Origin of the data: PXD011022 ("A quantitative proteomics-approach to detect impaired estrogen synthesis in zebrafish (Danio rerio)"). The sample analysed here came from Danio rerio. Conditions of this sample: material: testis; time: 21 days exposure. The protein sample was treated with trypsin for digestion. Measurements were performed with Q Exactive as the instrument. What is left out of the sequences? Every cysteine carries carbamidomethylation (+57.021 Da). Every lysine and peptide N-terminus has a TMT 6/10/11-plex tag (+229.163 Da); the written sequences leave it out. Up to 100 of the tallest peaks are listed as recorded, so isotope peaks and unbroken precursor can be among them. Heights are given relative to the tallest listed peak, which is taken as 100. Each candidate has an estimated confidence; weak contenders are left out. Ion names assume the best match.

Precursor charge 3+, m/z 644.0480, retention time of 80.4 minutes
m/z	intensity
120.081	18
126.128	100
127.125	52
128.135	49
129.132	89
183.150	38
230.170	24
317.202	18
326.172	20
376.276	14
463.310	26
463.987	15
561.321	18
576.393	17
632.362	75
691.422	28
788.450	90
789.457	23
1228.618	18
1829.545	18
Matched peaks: y1 +K = 376.276, y2 +S = 463.310, y3 +L = 576.393, y4 +D = 691.422, b1 +S = 317.202, b3 +PF = 561.321, b4 +A = 632.362, b6 +VG = 788.450, PLD internal = 326.172, Imm-F = 120.081, tag ion = 230.170, tag reporter = 126.128, tag reporter = 127.125, tag reporter = 128.135, tag reporter = 129.132, b6 13C = 789.457
Suggested sequence: SPFAVGVAAPLDLSK
Posterior probability: 99%
Other possibilities: -
Chemical formula: C84[13C]8H150N18[15N]2O24
Calculated mass: 1929.1341 Da
Mass error: -6.2 ppm
Share of listed intensity explained: 88%
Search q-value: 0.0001
Neutral mass: 1929.122 Da
Residues the ladder does not order: P2-F3, V5-G6, V7-L11